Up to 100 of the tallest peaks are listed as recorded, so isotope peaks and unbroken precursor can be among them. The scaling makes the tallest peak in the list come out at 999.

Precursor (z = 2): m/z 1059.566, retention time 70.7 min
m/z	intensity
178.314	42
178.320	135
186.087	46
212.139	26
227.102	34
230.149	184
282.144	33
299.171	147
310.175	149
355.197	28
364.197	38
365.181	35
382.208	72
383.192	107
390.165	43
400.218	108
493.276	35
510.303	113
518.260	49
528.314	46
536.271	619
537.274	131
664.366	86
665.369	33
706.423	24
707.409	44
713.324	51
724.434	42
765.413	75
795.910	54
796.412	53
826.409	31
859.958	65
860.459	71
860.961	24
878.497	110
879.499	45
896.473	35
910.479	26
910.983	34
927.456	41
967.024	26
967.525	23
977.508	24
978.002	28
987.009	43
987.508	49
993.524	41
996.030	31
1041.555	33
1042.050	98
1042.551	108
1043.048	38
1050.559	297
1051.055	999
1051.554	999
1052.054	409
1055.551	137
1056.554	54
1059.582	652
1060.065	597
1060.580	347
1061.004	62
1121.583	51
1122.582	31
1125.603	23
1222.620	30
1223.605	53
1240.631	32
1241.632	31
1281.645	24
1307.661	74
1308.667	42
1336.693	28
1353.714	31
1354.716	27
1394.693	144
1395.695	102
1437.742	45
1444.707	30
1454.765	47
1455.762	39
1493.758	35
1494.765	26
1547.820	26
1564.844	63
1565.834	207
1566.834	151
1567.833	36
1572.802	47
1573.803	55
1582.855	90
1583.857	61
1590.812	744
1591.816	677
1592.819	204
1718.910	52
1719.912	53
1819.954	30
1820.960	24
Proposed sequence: QGLTKPVSWQDLTKPEYK (confidence 99%)
Theoretical neutral mass: 2117.1157 Da
Bonds covered: 14 of 17
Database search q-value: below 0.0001
Measured neutral mass: 2117.117 Da
Residues whose order the peaks leave open: Q1-G2, P15-E16, Y17-K18
Labelled peaks: 1051.554 precursor-NH3^2+i, 1051.055 precursor-NH3^2, 1590.812 y13, 1591.816 y13+i, 536.271 y4, 1052.054 precursor-NH3^2+2i, 1050.559 precursor-H2O^2, 1565.834 b14-NH3, 1592.819 y13+2i, 230.149 internal TK, 1566.834 b14-NH3+i, 310.175 y2, 299.171 b3, 1394.693 y11, 537.274 y4+i, 510.303 b5-H2O, 878.497 y7, 400.218 b4, 383.192 b4-NH3, 1395.695 y11+i, 1582.855 b14, 664.366 y5, 765.413 y6, 1307.661 y10, 382.208 b4-H2O, 860.459 y14^2+i, 859.958 y14^2, 1564.844 b14-H2O, 1583.857 b14+i, 1573.803 y13-H2O+i, 795.910 y13^2, 796.412 y13^2+i, 1719.912 y14+i, 1223.605 b11-NH3, 1718.910 y14, 713.324 internal PVSWQD, 1121.583 y9, 518.260 y4-H2O, 1454.765 b13, 1572.802 y13-H2O, 186.087 b2, 528.314 b5, 1437.742 b13-NH3, 879.499 y7+i, 707.409 b7-NH3, 390.165 internal PEY, 1308.667 y10+i, 724.434 b7, 993.524 y8, 1455.762 b13+i, 1567.833 b14-NH3+2i, 1493.758 y12, 896.473 b16-NH3^2, 910.983 y15^2+i, 227.102 internal PE, 282.144 b3-NH3, 665.369 y5+i, 1240.631 b11, 1122.582 y9+i, 1353.714 b12, 1241.632 b11+i, 1222.620 b11-H2O, 1819.954 y15, 978.002 b17-H2O^2+i, 1336.693 b12-NH3, 355.197 internal KPE, 1354.716 b12+i, 967.024 y16^2, 1494.765 y12+i, 212.139 internal TK-H2O, 910.479 y15^2, 706.423 b7-H2O, 977.508 b17-H2O^2, 1820.960 y15+i, 860.961 y14^2+2i, 967.525 y16^2+i, 1125.603 b10

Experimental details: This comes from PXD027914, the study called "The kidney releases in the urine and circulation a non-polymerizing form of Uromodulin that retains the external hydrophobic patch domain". The proteins underwent trypsin digestion. The data were collected using HCD fragmentation.